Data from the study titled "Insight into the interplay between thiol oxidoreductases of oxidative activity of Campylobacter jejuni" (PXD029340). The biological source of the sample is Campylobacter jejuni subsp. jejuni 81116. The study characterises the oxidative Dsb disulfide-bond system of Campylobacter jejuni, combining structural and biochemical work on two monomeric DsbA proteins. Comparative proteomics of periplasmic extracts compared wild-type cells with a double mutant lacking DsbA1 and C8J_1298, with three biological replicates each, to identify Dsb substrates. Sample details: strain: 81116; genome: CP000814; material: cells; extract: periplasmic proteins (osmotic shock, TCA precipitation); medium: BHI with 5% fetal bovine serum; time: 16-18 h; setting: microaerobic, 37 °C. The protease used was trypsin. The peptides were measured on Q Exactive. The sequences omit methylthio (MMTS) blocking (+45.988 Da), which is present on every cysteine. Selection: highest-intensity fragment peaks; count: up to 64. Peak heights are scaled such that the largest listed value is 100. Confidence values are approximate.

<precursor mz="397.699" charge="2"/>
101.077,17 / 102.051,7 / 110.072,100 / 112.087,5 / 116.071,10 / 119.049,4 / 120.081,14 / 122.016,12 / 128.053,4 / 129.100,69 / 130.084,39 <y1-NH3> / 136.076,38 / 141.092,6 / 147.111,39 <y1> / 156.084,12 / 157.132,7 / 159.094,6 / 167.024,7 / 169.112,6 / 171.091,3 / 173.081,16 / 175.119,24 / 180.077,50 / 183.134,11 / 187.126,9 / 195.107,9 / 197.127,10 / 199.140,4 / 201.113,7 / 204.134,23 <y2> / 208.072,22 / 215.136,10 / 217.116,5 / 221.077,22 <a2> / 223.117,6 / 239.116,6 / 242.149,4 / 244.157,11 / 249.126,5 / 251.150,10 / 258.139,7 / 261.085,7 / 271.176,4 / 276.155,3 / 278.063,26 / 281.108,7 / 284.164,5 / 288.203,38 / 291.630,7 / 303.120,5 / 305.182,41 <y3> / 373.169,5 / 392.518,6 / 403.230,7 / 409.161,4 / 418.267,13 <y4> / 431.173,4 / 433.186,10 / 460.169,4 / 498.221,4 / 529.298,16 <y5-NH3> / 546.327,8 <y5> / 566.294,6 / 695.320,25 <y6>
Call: VCQITGK [firm, 99%]
Molecular formula: C32H59N9O10S2
Monoisotopic mass: 793.3826 Da
Share of listed intensity explained: 24%
Bond coverage: 6 of 6